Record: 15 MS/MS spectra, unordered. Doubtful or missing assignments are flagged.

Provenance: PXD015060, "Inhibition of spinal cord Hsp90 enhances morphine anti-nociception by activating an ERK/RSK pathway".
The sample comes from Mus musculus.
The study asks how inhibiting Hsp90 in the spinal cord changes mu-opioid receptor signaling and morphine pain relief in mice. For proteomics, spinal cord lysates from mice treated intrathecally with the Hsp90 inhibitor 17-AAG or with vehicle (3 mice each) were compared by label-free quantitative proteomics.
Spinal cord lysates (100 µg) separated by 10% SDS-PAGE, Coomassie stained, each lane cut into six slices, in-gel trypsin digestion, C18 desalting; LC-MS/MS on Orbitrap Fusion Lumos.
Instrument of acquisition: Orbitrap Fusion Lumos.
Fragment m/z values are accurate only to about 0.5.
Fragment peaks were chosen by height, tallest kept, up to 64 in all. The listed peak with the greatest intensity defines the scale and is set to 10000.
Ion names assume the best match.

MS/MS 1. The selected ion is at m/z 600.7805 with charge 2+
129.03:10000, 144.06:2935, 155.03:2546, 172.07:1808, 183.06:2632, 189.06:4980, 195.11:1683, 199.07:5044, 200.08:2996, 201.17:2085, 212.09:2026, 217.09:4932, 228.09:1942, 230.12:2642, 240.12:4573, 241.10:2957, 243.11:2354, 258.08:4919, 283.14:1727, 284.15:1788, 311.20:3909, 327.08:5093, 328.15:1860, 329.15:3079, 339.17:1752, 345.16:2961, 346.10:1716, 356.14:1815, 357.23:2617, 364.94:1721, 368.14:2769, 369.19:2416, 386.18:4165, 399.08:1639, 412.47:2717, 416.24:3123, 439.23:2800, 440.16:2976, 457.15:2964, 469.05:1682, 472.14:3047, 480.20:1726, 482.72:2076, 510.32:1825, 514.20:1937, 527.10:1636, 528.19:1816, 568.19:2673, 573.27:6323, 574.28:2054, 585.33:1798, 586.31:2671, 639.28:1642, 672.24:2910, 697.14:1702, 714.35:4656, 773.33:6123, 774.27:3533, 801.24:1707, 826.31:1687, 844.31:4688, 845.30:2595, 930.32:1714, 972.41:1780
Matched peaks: nothing assigned
Ranked matches: unknown

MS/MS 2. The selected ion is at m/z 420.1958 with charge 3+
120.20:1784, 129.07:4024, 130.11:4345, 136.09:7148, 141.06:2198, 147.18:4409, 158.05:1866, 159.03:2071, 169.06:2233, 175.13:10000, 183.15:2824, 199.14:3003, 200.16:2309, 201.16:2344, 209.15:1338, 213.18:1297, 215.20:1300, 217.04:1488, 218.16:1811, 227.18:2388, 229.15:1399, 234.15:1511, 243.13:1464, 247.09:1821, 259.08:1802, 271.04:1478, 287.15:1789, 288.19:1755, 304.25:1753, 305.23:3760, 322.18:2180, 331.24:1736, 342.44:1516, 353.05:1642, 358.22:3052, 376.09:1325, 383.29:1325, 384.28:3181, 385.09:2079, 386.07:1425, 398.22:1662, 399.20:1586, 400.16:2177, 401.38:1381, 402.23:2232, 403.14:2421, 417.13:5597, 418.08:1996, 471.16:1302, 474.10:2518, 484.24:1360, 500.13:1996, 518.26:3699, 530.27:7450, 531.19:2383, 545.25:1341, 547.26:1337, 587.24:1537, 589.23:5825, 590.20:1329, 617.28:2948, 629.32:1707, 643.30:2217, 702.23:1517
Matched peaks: 175.13 is y1+ +R | 304.25 is y2+ +E | 417.13 is y3+ +L | 530.27 is y4+ +L | 136.09 is immonium Y | 418.08 is y3+ iso1 | 531.19 is y4+ iso1
Ranked matches:
1. YS(+79.97)HYPLLER via the M+1 peak, 55%
2. YSHY(+79.97)PLLER via the M+1 peak, 30%
3. anything else, 15%
Species: Mus musculus

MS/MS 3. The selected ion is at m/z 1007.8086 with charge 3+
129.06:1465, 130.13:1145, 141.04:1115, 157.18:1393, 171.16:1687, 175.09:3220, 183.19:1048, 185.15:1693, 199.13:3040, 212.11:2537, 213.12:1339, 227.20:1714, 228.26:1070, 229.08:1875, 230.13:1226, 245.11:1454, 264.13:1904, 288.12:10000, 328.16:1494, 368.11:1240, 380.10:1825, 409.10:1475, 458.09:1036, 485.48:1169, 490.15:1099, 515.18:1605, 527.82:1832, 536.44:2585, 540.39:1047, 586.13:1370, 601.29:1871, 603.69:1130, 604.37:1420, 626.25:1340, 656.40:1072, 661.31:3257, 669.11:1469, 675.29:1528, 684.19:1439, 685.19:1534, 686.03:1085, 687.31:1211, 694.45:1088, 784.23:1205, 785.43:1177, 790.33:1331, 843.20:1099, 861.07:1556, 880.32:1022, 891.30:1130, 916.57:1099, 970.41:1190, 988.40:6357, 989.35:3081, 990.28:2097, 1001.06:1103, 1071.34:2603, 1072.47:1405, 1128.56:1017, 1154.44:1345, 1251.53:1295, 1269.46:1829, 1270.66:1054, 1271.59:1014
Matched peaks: nothing assigned
Ranked matches: unidentified

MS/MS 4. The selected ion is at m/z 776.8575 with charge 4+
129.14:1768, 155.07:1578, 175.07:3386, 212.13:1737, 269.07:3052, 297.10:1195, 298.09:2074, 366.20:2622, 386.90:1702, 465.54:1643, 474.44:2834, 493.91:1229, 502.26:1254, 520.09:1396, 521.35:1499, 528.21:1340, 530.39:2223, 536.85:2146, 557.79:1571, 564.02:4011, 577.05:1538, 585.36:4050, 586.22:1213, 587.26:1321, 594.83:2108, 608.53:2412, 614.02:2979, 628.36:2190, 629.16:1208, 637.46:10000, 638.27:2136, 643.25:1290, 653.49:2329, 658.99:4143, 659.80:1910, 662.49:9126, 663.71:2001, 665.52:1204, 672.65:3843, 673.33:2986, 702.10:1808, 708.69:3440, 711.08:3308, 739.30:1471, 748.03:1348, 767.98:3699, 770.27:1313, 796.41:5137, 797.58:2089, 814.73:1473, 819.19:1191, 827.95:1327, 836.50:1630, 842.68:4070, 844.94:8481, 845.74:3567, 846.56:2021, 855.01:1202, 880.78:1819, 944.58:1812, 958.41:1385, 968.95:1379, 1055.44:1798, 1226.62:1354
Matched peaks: nothing assigned
Ranked matches: no reliable match

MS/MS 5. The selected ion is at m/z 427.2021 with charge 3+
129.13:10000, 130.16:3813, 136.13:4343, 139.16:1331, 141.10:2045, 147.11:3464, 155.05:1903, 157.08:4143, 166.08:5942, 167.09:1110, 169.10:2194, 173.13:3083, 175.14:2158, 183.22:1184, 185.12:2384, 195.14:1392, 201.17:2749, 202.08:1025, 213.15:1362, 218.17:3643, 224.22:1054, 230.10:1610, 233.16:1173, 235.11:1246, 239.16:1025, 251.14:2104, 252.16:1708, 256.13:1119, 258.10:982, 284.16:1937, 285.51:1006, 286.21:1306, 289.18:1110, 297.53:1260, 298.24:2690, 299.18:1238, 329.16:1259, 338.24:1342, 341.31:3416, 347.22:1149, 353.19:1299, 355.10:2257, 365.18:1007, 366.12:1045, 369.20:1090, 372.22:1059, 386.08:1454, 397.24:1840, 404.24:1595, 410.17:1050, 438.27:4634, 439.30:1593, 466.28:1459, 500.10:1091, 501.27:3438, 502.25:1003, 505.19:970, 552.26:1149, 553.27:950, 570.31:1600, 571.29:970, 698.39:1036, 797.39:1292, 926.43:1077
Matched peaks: 147.11 is y1+ +K | 218.17 is y2+ +A | 347.22 is y3+ +E | 404.24 is y4+ +G | 501.27 is y5+ +P | 185.12 is b2+ +SP | 256.13 is b3+ +A | 129.13 is y1-H2O+ | 201.17 is y2-NH3+ | 329.16 is y3-H2O+ | 570.31 is y6-H3PO4+ | 698.39 is y7-H3PO4+ | 466.28 is b5-H2O+ | 341.31 is b7-H3PO4++ | 157.08 is a2+ | 502.25 is y5+ iso1
Ranked matches:
1. SPAEVKS(+79.97)PGEAK, 85%
2. S(+79.97)PAEVKSPGEAK, 10%
Modified residues: phosphorylation on S7
Cleavages seen: 7 of 11
Species: Mus musculus

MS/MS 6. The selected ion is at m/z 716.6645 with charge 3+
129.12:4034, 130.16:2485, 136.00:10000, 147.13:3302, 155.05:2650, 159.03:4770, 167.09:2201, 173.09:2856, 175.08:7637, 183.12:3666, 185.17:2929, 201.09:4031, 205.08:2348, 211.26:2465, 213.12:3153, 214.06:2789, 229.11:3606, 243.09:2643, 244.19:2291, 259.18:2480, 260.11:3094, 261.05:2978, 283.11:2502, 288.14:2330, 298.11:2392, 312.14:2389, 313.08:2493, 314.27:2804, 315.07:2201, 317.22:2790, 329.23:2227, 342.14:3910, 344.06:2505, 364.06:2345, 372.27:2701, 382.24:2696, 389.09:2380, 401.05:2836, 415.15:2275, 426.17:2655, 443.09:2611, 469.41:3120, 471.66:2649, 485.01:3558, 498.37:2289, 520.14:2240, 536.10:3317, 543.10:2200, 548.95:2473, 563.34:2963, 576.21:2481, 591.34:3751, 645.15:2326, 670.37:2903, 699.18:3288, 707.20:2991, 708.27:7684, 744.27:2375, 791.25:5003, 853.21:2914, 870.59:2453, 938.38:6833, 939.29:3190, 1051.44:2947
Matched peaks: nothing assigned
Ranked matches: unassigned

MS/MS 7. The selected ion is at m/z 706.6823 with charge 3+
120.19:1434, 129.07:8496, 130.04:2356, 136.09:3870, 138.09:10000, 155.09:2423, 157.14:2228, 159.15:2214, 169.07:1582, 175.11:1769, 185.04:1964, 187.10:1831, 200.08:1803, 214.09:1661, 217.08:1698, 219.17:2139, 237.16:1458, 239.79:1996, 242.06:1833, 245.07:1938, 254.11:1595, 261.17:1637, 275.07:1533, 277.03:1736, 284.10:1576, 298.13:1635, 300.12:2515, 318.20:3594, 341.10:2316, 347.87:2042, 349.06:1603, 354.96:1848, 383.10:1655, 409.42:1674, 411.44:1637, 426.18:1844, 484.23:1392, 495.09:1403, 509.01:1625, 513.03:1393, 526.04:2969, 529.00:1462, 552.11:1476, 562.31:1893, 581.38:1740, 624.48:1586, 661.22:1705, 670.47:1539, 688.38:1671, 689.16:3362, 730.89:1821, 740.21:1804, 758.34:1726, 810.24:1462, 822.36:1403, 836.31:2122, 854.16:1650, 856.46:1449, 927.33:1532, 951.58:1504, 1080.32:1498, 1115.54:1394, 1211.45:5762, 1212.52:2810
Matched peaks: nothing assigned
Ranked matches: none found

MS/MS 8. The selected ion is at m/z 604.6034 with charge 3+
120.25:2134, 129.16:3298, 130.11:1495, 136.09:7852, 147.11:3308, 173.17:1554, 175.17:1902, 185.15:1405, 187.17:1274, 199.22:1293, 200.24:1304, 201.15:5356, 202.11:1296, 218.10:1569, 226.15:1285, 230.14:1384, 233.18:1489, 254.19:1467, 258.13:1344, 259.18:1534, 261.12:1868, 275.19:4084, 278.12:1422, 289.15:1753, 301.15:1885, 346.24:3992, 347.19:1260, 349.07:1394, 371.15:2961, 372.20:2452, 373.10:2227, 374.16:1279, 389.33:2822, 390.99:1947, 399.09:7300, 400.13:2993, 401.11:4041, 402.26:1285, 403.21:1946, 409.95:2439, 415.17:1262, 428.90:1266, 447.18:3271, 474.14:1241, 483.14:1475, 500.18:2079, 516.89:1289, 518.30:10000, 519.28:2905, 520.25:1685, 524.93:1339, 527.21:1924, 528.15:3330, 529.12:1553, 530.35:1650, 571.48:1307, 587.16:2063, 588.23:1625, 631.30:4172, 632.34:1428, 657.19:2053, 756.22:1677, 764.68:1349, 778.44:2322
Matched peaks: 147.11 is y1+ +K | 218.10 is y2+ +A | 289.15 is y3+ +A | 447.18 is y5+ +SA | 518.30 is y6+ +A | 389.33 is b3+ +QFL | 129.16 is y1-H2O+ | 258.13 is b2-H2O+ | 120.25 is immonium F | 519.28 is y6+ iso1
Ranked matches:
1. QFLRSM(+15.99)S(+79.97)SSSSASAAAK, 20%
2. QFLRSM(+15.99)SS(+79.97)SSSASAAAK, 15%
3. QFLRSM(+15.99)SSSSS(+79.97)ASAAAK, 15%
4. QFLRSM(+15.99)SSSSSAS(+79.97)AAAK, 15%
5. anything else, 35%

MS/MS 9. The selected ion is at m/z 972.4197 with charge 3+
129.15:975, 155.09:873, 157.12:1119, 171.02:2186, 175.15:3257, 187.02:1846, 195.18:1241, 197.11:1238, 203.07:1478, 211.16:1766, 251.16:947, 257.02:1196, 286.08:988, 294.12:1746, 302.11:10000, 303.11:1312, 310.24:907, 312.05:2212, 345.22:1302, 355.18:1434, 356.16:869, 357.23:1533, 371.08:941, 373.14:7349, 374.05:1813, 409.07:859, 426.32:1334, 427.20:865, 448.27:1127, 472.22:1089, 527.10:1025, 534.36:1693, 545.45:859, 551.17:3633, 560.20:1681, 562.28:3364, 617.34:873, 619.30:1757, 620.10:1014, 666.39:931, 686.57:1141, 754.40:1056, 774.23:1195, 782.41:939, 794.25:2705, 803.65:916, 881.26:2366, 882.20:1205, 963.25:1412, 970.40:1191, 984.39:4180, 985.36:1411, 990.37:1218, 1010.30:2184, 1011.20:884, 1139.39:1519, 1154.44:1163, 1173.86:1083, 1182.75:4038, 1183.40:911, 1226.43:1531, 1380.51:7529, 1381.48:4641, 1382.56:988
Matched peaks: 175.15 is y1+ +R | 448.27 is y4+ +SVS | 551.17 is y5+ +C | 794.25 is y8+ +GAD | 881.26 is y9+ +S | 1010.30 is y10+ +E | 1139.39 is y11+ +E | 1226.43 is y12+ +S | 1380.51 is y14+ +PG | 970.40 is y19++ | 203.07 is b2+ +SD | 302.11 is b3+ +V | 373.14 is b4+ +A | 472.22 is b5+ +V | 1182.75 is b23++ | 157.12 is y1-H2O+ | 355.18 is b4-H2O+ | 374.05 is b4+ iso1 | 882.20 is y9+ iso1 | 1011.20 is y10+ iso1 | 1381.48 is y14+ iso1
Ranked matches:
1. SDVAVPLT(+79.97)LHGYSDPGSEESGADCSVSR, 65%
2. SDVAVPLTLHGYS(+79.97)DPGSEESGADCSVSR, 20%
3. SDVAVPLTLHGY(+79.97)SDPGSEESGADCSVSR, 10%
Species: Mus musculus

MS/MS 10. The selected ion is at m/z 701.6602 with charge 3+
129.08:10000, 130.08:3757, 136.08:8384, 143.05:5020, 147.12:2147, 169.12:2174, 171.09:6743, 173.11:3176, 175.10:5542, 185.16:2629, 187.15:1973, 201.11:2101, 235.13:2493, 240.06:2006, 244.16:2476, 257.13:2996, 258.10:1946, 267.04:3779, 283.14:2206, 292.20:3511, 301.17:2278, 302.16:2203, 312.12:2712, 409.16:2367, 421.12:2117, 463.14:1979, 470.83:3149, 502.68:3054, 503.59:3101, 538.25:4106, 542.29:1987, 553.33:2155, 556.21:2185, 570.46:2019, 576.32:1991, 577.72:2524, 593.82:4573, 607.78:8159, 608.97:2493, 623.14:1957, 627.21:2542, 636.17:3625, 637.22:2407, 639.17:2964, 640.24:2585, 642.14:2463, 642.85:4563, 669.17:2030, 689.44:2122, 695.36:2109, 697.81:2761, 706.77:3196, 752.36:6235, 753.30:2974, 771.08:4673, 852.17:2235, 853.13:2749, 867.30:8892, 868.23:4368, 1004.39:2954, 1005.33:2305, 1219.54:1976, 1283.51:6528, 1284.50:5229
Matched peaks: 175.10 is y1+ +R | 409.16 is y3+ +FS | 538.25 is y4+ +E | 752.36 is y6+ +LT | 867.30 is y7+ +D | 1004.39 is y8+ +H | 502.68 is y8++ | 642.85 is y10++ +S(+79.97)L | 171.09 is b2+ +VA | 244.16 is y2-H2O+ | 593.82 is y10-H3PO4++ | 771.08 is y13-H3PO4++ | 576.32 is b5-NH3+ | 1219.54 is b10-NH3+ | 627.21 is b11-H3PO4++ | 143.05 is a2+ | 639.17 is y5+ or y15-H2O+++ | 669.17 is prec-H3PO4+++ | 136.08 is immonium Y | 753.30 is y6+ iso1 | 868.23 is y7+ iso1 | 1005.33 is y8+ iso1
Ranked matches:
1. VAMYKEPS(+79.97)LHDLTEFSR, 99%
Modified residues: phosphorylation on S8
Cleavages seen: 8 of 16
Species: Mus musculus

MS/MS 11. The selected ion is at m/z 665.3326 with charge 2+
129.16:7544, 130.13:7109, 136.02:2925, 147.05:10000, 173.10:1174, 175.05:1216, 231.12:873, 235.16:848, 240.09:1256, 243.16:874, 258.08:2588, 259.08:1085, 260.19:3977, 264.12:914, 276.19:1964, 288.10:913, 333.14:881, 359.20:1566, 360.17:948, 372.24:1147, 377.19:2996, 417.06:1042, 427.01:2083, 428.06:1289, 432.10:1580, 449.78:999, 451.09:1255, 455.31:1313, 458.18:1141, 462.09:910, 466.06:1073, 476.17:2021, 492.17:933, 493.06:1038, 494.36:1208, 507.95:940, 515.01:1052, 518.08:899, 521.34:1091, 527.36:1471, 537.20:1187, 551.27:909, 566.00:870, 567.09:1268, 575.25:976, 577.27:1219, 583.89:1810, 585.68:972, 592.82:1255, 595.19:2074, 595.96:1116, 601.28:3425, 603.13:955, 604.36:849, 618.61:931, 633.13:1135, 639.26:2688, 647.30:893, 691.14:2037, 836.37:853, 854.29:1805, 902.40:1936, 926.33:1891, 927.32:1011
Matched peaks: nothing assigned
Ranked matches: unidentified

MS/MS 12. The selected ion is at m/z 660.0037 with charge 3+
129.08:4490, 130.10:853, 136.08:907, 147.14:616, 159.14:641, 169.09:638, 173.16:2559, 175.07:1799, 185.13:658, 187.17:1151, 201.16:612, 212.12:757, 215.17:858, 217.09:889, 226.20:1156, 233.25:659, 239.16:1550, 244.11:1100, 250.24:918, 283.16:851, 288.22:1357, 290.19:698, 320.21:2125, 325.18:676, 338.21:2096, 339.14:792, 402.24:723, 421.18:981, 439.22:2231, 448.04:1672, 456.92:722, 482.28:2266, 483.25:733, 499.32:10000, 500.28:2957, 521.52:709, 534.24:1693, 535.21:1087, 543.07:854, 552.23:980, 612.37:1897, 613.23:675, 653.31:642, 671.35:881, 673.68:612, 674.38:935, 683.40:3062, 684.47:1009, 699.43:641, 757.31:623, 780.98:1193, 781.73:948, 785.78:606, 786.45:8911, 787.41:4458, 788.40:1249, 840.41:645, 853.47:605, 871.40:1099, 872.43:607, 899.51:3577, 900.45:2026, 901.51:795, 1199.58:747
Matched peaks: 175.07 is y1+ +R | 288.22 is y2+ +L | 402.24 is y3+ +N | 499.32 is y4+ +P | 250.24 is y4++ | 612.37 is y5+ +I | 683.40 is y6+ +A | 786.45 is y7+ +C | 899.51 is y8+ +L | 1199.58 is y11+ +GDK | 201.16 is b2+ +SL | 338.21 is b3+ +H | 482.28 is y4-NH3+ | 840.41 is y15-H3PO4++ | 320.21 is b3-H2O+ | 421.18 is b4-H3PO4+ | 534.24 is b5-H3PO4+ | 173.16 is a2+ | 483.25 is y4-NH3+ iso1 | 500.28 is y4+ iso1 | 613.23 is y5+ iso1 | 684.47 is y6+ iso1 | 787.41 is y7+ iso1 | 900.45 is y8+ iso1
Ranked matches:
1. SLHT(+79.97)LFGDKLCAIPNLR, 90%
2. S(+79.97)LHTLFGDKLCAIPNLR, 5%
Modified residues: phosphorylation on T4
Cleavages seen: 11 of 16
Species: Mus musculus

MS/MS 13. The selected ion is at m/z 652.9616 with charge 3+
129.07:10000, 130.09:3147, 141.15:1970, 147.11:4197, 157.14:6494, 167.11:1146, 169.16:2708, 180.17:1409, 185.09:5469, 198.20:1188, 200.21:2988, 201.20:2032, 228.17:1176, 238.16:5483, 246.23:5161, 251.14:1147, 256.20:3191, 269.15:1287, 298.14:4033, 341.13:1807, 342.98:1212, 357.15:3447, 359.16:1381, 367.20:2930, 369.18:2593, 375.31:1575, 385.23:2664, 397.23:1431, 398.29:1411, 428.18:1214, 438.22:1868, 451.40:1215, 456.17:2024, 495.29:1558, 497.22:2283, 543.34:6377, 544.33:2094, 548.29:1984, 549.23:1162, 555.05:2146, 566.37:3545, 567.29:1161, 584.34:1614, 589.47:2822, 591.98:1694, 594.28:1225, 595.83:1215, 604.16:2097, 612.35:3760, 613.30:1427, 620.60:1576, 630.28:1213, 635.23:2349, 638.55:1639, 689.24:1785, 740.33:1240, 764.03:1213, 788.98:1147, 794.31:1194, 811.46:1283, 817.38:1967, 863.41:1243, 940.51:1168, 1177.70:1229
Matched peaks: 147.11 is y1+ +K | 246.23 is y2+ +V | 375.31 is y3+ +E | 543.34 is y5+ +PA | 185.09 is b2+ +SP | 256.20 is b3+ +A | 385.23 is b4+ +E | 456.17 is b5+ +A | 584.34 is b6+ +K | 612.35 is y6-H3PO4+ | 811.46 is y8-H3PO4+ | 940.51 is y9-H3PO4+ | 638.55 is y12-H3PO4++ | 167.11 is b2-H2O+ | 238.16 is b3-H2O+ | 367.20 is b4-H2O+ | 438.22 is b5-H2O+ | 566.37 is b6-H2O+ | 451.40 is b9-H2O++ | 157.14 is a2+ | 228.17 is a3+ or y2-H2O+ | 555.05 is y11-H3PO4++ or y10++ | 620.60 is prec-H3PO4+++ | 544.33 is y5+ iso1 | 613.30 is y6-H3PO4+ iso1
Ranked matches:
1. SPAEAKS(+79.97)PAEAKS(+79.97)PAEVK, 99%
Modified residues: phosphorylation on S7 and phosphorylation on S13
Cleavages seen: 9 of 17
Species: Mus musculus

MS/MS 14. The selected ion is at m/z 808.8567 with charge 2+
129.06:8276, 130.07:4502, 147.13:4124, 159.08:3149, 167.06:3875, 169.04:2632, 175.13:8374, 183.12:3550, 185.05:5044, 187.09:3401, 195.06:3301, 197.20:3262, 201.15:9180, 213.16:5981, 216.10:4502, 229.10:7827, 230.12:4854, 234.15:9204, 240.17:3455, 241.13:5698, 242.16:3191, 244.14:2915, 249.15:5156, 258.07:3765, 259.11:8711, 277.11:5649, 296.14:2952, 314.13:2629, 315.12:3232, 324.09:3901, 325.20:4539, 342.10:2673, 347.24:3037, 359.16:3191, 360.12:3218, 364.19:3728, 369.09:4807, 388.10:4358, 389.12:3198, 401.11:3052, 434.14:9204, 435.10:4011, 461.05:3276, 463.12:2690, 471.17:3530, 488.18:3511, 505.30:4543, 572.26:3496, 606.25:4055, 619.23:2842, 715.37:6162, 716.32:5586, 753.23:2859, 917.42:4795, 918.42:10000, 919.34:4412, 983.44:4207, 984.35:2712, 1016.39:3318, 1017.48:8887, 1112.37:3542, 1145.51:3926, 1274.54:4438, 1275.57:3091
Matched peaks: 175.13 is y1+ +R | 342.10 is y2+ +S(+79.97) | 471.17 is y3+ +E | 983.44 is y8+ | 277.11 is b2+ +EM(+15.99) | 505.30 is b4+ +NN | 1017.48 is b9+ | 1145.51 is b10+ +K | 1274.54 is b11+ +E | 244.14 is y2-H3PO4+ | 572.26 is y5-H3PO4+ | 259.11 is b2-H2O+ | 488.18 is b4-NH3+ | 249.15 is a2+ | 984.35 is y8+ iso1 | 1275.57 is b11+ iso1
Ranked matches:
1. EM(+15.99)NNKLAEAKES(+79.97)R via the M+1 peak, 50%
2. EM(+15.99)NN(+0.98)KLAEAKES(+79.97)R, 20%
3. EM(+15.99)N(+0.98)NKLAEAKES(+79.97)R, 10%
4. EALSSEDSTLLES(+79.97)R, 10%

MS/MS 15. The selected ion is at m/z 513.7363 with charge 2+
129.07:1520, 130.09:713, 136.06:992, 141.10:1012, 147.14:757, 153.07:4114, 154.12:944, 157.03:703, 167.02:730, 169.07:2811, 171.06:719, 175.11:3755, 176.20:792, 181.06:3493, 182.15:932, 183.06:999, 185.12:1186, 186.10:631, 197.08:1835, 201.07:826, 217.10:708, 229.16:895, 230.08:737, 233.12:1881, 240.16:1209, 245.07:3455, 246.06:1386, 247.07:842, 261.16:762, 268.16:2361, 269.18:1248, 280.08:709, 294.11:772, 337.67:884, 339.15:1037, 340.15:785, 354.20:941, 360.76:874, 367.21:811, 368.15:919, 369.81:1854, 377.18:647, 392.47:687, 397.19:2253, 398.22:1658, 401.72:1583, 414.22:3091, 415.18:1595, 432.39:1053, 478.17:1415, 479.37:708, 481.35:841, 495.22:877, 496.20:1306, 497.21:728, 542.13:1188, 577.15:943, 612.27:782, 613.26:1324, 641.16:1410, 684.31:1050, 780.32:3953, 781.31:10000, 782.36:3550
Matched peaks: nothing assigned
Ranked matches: no reliable match